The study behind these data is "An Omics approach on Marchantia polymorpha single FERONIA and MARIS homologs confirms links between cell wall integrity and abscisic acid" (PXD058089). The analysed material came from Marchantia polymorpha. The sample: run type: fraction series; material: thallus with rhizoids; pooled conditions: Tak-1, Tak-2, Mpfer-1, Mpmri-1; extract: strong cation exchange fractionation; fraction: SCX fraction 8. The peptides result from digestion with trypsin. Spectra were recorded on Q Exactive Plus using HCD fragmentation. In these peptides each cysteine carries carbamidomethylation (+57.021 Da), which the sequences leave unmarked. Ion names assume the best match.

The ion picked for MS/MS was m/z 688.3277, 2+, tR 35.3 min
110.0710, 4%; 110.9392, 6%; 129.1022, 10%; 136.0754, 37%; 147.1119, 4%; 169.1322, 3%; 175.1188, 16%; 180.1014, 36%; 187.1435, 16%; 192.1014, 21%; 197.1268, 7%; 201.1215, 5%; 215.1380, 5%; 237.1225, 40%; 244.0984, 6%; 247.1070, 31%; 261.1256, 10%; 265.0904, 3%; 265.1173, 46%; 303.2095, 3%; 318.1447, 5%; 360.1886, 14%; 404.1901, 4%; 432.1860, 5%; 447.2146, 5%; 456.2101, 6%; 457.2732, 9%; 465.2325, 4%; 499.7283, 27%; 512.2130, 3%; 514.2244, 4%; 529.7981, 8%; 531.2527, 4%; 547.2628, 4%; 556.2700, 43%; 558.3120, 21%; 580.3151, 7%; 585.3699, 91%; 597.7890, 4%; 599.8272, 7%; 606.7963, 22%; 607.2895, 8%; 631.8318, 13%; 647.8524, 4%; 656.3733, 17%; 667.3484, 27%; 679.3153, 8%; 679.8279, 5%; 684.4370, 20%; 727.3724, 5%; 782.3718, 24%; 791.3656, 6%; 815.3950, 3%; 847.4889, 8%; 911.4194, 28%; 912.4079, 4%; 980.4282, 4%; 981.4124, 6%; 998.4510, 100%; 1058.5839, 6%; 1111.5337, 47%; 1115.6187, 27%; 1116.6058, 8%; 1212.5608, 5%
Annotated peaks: 175.1188 y1 +R, 303.2095 y2 +K, 580.3151 y4 +YN, 667.3484 y5 +S, 782.3718 y6 +D, 911.4194 y7 +E, 456.2101 y7^2, 998.4510 y8 +S, 499.7283 y8^2, 1111.5337 y9 +I, 556.2700 y9^2, 606.7963 y10^2 +T, 265.1173 b2 +YT, 465.2325 b4 +IS, 980.4282 y8-H2O, 981.4124 y8-NH3, 547.2628 y9-H2O^2, 597.7890 y10-H2O^2, 247.1070 b2-H2O, 360.1886 b3-H2O, 237.1225 a2, 679.3153 p-H2O^2, 187.1435 internal TI-CO, 197.1268 internal TI-H2O, 201.1215 internal IS, 215.1380 internal TI, 136.0754 Y immonium
Peptide call: YTISEDSYNKR
Estimated probability: 99%
Theoretical neutral mass: 1374.6416 Da
Matched intensity: 59%
Cleavages seen: 9 of 10
Neutral mass: 1374.641 Da